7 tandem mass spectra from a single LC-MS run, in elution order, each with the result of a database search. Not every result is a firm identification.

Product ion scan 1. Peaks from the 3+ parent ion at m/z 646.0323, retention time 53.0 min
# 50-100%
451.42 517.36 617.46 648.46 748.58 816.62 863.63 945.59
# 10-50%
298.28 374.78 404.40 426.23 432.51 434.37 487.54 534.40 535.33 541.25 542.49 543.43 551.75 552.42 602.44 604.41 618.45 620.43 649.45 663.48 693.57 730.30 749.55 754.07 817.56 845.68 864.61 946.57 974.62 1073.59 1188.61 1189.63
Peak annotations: 451.42 [y1 +K[+304.2054]], 552.42 [y2 +T], 748.58 [y4 +LT[-18.0106]], 374.78 [y4 2+], 863.63 [y5 +D], 432.51 [y5 2+], 434.37 [b1 +[+304.2054]-E], 535.33 [b2 +T], 648.46 [b3 +L], 816.62 [b5 +PA], 945.59 [b6 +E], 1073.59 [b7 +Q], 1188.61 [b8 +D], 534.40 [y2-H2O], 617.46 [y3-H2O], 974.62 [y6-NH3], 517.36 [b2-H2O], 620.43 [a3], 649.45 [b3 isotope], 749.55 [y4 isotope], 817.56 [b5 isotope], 864.61 [y5 isotope], 946.57 [b6 isotope], 1189.63 [b8 isotope]
Interpretation: [+304.2054]-ETLPAEQDLT[-18.0106]TK[+304.2054] 0.65 or [+304.2054]-ETLPAEQDLTT[-18.0106]K[+304.2054] 0.25
These differ only in where the modification sits.

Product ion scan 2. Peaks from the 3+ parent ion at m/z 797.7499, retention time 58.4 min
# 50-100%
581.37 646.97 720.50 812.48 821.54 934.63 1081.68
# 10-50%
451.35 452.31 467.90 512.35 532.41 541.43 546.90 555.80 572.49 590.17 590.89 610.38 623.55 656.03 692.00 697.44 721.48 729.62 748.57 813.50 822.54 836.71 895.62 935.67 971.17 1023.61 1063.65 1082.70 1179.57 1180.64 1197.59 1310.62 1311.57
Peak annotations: 451.35 [y1 +K[+304.2054]], 623.55 [y3 +TA], 720.50 [y4 +D[-18.0106]], 821.54 [y5 +T], 934.63 [y6 +L], 467.90 [y6 2+], 1081.68 [y7 +F], 541.43 [y7 2+], 452.31 [b1 +[+304.2054]-M[+15.9949]], 610.38 [b3 +SA], 697.44 [b4 +S], 812.48 [b5 +D], 1023.61 [b7 +PN], 512.35 [b7 2+], 555.80 [b8 2+ +S], 1197.59 [b9 +S], 1310.62 [b10 +I], 656.03 [b10 2+], 729.62 [b11 2+ +F], 836.71 [b13 2+ +LT], 971.17 [b16 2+ +D[-18.0106]TA], 1063.65 [y7-H2O], 546.90 [b8-H2O 2+], 1179.57 [b9-H2O], 646.97 [b10-H2O 2+], 721.48 [y4 isotope], 813.50 [b5 isotope], 822.54 [y5 isotope], 1082.70 [y7 isotope], 1180.64 [b9-H2O isotope], 1311.57 [b10 isotope]
Interpretation: [+304.2054]-M[+15.9949]SASDPNSSIFLTD[-18.0106]TAK[+304.2054] 0.70 or [+304.2054]-M[+15.9949]SASDPNSSIFLTDT[-18.0106]AK[+304.2054] 0.10 or [+304.2054]-M[+15.9949]SASDPNSSIFLT[-18.0106]DTAK[+304.2054] 0.10
These differ only in where the modification sits.

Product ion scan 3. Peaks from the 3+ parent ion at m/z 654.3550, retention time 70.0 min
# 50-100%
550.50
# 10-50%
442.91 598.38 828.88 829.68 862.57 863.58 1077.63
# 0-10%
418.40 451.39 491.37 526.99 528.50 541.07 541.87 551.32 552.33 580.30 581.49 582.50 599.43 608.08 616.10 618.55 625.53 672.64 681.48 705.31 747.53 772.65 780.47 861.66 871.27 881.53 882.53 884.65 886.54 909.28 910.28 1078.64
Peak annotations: 681.48 [y5], 780.47 [y6 +V], 881.53 [y7 +T], 1077.63 [y9 +PV], 608.08 [y10 2+ +D[+21.9819]], 772.65 [y13 2+ +TVE], 418.40 [b1 +[+304.2054]-L], 618.55 [b3 +TV], 747.53 [b4 +E], 884.65 [b5 +D[+21.9819]], 442.91 [b5 2+], 882.53 [y7 isotope], 1078.64 [y9 isotope]
Interpretation: [+304.2054]-LTVEDPVTVEYITR plus a sodium ion in place of a proton (+21.982 Da), site not determined 0.90

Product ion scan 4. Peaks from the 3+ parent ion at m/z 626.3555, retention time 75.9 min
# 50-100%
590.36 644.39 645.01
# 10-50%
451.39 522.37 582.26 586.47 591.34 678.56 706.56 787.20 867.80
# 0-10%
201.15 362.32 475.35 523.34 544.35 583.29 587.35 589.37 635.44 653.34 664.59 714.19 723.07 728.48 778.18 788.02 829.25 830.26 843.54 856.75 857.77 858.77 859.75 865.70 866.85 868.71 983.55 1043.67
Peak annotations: 451.39 [y1 +K[+304.2054]], 522.37 [y2 +A], 635.44 [y3 +L], 706.56 [y4 +A], 843.54 [y5 +D[+21.9819]], 1043.67 [y7 +SL], 644.39 [y9 2+ +PF], 362.32 [b1 +[+304.2054]-G], 475.35 [b2 +I], 590.36 [b3 +D], 586.47 [b8 2+], 678.56 [b10 2+ +AL], 714.19 [b11 2+ +A], 523.34 [y2 isotope], 591.34 [b3 isotope]
Interpretation: [+304.2054]-GIDPFSLDALAK[+304.2054], carrying a sodium ion in place of a proton (+21.982 Da) at an undetermined site 0.90

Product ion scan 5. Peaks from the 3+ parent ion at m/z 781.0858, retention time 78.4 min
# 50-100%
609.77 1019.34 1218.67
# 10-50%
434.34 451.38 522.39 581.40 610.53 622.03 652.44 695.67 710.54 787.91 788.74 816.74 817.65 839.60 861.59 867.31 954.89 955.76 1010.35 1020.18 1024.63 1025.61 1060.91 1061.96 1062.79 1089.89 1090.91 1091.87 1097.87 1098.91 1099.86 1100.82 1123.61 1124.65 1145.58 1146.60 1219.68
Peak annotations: 451.38 [y1 +K[+304.2054]], 522.39 [y2 +A], 710.54 [y4 +TS], 861.59 [y5 +E[+21.9819]], 1218.67 [y8 +PFL], 609.77 [y8 2+], 787.91 [y12 2+], 954.89 [y15 2+ +FAD], 434.34 [b1 +[+304.2054]-E], 581.40 [b2 +F], 652.44 [b3 +A], 1024.63 [b7], 1123.61 [b8 +V], 816.74 [b12 2+], 867.31 [b13 2+ +T], 1025.61 [b7 isotope], 1124.65 [b8 isotope], 1219.68 [y8 isotope]
Interpretation: [+304.2054]-EFADSLGVPFLETSAK[+304.2054] and a sodium ion in place of a proton (+21.982 Da), position not fixed by the fragments 0.90

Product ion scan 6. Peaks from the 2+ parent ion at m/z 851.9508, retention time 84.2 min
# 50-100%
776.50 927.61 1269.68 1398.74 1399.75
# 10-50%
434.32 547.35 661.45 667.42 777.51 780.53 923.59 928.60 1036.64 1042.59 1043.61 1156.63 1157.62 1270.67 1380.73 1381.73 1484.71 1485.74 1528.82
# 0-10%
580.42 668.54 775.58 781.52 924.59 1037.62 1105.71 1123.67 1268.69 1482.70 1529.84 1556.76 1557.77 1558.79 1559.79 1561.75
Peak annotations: 580.42 [y4], 667.42 [y5 +S], 780.53 [y6 +I], 927.61 [y7 +F], 1042.59 [y8 +D], 1156.63 [y9 +N], 1269.68 [y10 +L], 434.32 [b1 +[+304.2054]-E], 547.35 [b2 +L], 661.45 [b3 +N], 776.50 [b4 +D], 923.59 [b5 +F], 1036.64 [b6 +I], 1123.67 [b7 +S], 1528.82 [b10 +YLQ[+0.9840]], 1105.71 [b7-H2O], 1268.69 [b8-H2O], 668.54 [y5 isotope], 777.51 [b4 isotope], 781.52 [y6 isotope], 924.59 [b5 isotope], 928.60 [y7 isotope], 1037.62 [b6 isotope], 1043.61 [y8 isotope], 1157.62 [y9 isotope], 1270.67 [y10 isotope], 1529.84 [b10 isotope]
Interpretation: [+304.2054]-ELNDFISYLQ[+0.9840]R 0.99
Intensity explained: 74% | Backbone bonds with an ion: 8 of 10 | Residues the ladder does not order: Y8-Q10

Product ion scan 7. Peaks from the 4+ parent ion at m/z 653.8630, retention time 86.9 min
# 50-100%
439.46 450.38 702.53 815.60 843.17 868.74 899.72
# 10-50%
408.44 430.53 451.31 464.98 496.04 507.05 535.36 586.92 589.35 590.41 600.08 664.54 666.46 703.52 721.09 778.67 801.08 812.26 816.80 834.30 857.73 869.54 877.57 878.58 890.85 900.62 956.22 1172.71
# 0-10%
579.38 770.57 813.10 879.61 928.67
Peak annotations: 579.38 [y2 +QK[+304.2054]], 666.46 [y3 +S], 877.57 [y5 +PN], 439.46 [y5 2+], 496.04 [y6 2+ +L], 600.08 [y8 2+ +E[+21.9819]G], 664.54 [y9 2+ +E], 721.09 [y10 2+ +I], 778.67 [y11 2+ +D], 843.17 [y12 2+ +E], 899.72 [y13 2+ +L], 956.22 [y14 2+ +L], 589.35 [b4], 702.53 [b5 +I], 815.60 [b6 +L], 408.44 [b6 2+], 928.67 [b7 +L], 464.98 [b7 2+], 1172.71 [b9 +ED], 586.92 [b9 2+], 812.26 [b13 2+], 868.74 [b14 2+ +L], 590.41 [b4 isotope], 703.52 [b5 isotope]
Interpretation: [+304.2054]-GLGGILLEDIEEGLPNSQK[+304.2054], carrying a sodium ion in place of a proton (+21.982 Da) at an undetermined site 0.90

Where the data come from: Species: Rattus rattus. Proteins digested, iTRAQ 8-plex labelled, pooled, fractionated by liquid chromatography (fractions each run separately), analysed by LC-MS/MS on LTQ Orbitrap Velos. Sample details: material: INS-1E insulinoma cells; strain: INS-1E. Protease for the digest: trypsin. Spectra were recorded on LTQ Orbitrap Velos using CID fragmentation. Fragment tolerance: 0.5 m/z.